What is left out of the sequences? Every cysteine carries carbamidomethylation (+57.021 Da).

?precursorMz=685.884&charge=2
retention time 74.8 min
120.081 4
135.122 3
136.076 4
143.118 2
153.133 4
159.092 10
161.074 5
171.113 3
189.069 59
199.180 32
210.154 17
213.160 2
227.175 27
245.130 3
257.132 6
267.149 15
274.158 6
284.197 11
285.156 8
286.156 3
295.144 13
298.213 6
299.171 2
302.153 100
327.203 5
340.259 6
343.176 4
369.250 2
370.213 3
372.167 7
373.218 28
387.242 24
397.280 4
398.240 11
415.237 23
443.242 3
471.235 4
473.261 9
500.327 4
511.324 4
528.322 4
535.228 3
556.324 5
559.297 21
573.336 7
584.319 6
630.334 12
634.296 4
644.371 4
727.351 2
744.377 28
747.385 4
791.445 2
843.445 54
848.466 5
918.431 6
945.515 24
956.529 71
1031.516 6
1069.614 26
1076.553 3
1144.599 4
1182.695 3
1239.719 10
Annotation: y1-H2O 135.122 | Y immonium 136.076 | internal-GL-CO 143.118 | y1 153.133 | W immonium 159.092 | a2 161.074 | internal-GL 171.113 | b2 189.069 | internal-LI-CO 199.180 | y2 210.154 | internal-IV 213.160 | internal-LI 227.175 | a3 274.158 | internal-GLI 284.197 | internal-VNA 285.156 | internal-VNA 13C 286.156 | b3 302.153 | internal-IVN 327.203 | internal-LII 340.259 | internal-NAW 372.167 | y3 373.218 | a4 387.242 | internal-GLII 397.280 | internal-IVNA 398.240 | b4 415.237 | internal-VNAW 471.235 | a5 500.327 | b5 528.322 | internal-NAWY 535.228 | y4 559.297 | y5 630.334 | y6-NH3 727.351 | y6 744.377 | y7 843.445 | y8 956.529 | y9 1069.614 | y10 1182.695 | y11 1239.719
Candidates, best first:
1) MGLIIVNAWYGK[+6.0201]: very strong, 99%
Modifications: a heavy SILAC label on K12
Molecular formula: C59[13C]6H101N15O15S
Matched intensity: 81%
Cleavages seen: 11 of 11
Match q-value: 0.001
Source protein: DnaJ homolog subfamily C member 11 (DNAJC11, Q9NVH1)
Taxon: Homo sapiens
Stretches of unproven order: none

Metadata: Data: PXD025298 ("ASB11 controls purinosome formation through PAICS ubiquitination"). The sample originates from Homo sapiens. Sample details: material: kidney cells; treatment: proteasome inhibitor MG132; dose: 1 mM; time: 16 hours; medium: SILAC DMEM with 10% dialyzed fetal bovine serum; extract: K-ε-GG ubiquitin remnant peptide enrichment; method: SILAC (heavy Arg10/Lys6 vs light), Orbitrap Elite; silac mix: ASB11 overexpression (heavy) vs empty vector (light). The digest was prepared with trypsin. The experiment used HCD for fragmentation.